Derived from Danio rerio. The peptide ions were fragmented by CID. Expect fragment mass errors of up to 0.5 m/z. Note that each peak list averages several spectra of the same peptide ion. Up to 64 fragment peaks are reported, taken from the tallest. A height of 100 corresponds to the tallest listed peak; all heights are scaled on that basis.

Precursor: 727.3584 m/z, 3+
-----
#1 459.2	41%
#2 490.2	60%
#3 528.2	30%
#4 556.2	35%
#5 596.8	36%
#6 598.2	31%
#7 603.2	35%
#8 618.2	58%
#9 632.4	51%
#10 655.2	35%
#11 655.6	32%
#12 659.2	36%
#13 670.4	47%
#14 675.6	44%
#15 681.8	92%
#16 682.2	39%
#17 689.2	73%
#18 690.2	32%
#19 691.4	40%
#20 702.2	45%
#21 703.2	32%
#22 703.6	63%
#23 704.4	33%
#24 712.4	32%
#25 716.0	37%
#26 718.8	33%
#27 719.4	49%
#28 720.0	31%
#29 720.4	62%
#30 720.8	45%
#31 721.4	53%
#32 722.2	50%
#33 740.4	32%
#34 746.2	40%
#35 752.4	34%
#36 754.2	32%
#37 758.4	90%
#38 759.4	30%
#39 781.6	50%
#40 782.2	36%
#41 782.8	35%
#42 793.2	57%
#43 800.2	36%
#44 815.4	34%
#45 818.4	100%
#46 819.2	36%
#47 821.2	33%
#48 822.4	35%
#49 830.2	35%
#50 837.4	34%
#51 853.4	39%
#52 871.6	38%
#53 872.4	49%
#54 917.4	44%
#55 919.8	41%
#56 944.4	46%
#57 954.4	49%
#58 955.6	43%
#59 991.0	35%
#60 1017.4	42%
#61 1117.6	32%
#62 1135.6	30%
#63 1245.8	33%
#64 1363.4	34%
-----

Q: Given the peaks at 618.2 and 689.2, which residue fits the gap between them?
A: Spacing 71.0 -> alanine (A), residue mass 71.0.

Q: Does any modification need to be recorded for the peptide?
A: No reportable modification.

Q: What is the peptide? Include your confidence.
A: ISEEAEVLTYGAVEAQDVEK, 0.99

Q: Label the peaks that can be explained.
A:
| m/z | ion |
|---|---|
| 459.2 | b4 |
| 490.2 | y4 |
| 596.8 | b11++ |
| 618.2 | y5 |
| 632.4 | b12++ |
| 655.2 | y12++ |
| 659.2 | b6 |
| 681.8 | b13++ |
| 689.2 | y6 |
| 690.2 | y6 13C |
| 758.4 | b7 |
| 759.4 | b7 13C |
| 782.2 | b15++ |
| 818.4 | y7 |
| 917.4 | y8 |
| 1017.4 | b19++ |
| 1135.6 | b10 |

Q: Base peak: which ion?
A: m/z 818.4: y7, the last 7 residues (EAQDVEK), charge 1+.

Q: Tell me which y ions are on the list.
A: y4, y5, y6, y7, y8 and y12.

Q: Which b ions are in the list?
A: b4, b6, b7, b10, b11, b12, b13, b15 and b19.

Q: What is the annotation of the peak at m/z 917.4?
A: Assignment for m/z 917.4: y8, i.e. the last 8 residues (VEAQDVEK), charge 1+.